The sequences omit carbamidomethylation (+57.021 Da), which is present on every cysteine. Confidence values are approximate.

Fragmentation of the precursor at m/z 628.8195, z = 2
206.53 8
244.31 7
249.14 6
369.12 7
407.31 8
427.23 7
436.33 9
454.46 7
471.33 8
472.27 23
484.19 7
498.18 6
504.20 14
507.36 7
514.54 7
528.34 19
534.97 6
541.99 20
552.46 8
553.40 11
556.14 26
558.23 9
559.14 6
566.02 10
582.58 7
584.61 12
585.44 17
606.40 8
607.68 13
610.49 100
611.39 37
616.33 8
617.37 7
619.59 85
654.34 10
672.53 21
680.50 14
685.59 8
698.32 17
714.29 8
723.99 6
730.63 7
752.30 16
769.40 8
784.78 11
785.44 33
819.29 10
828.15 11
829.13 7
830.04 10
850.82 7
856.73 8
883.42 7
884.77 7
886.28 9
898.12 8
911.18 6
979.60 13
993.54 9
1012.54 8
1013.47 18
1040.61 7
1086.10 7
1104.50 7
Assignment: GWDEALLTMSK[Label:13C(6)]
Est. probability: 99%
Modifications: a heavy SILAC label on K11; Chemical formula: C49[13C]6H87N13O18S; Theoretical neutral mass: 1255.6214 Da; Precursor mass error: +2.4 ppm; Matched intensity: 32%; Cleavages seen: 7 of 10; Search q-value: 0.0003; Source protein: Peptidyl-prolyl cis-trans isomerase FKBP3 (Fkbp3, Q62446); Order not shown by the fragments: G1-W2, D3-E4, M9-S10
Ions assigned:
472.27,y4
585.44,y5
698.32,y6
769.40,y7
1013.47,y9
507.36,y9++
244.31,b2
672.53,b6
785.44,b7
886.28,b8
1104.50,b10
680.50,y6-H2O
654.34,b6-H2O
619.59,prec-H2O++

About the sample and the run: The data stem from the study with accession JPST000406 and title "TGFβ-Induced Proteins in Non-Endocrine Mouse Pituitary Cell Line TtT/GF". The biological source of the sample is Mus musculus. Sample conditions: strain: TtT/GF; material: cultured cells; silac mix: vehicle (light) and SB431542 TGFβ receptor I inhibitor (heavy); fraction: fraction 3. Proteolysis: trypsin. Instrument: LTQ Orbitrap. Expect fragment mass errors of up to 0.5 m/z.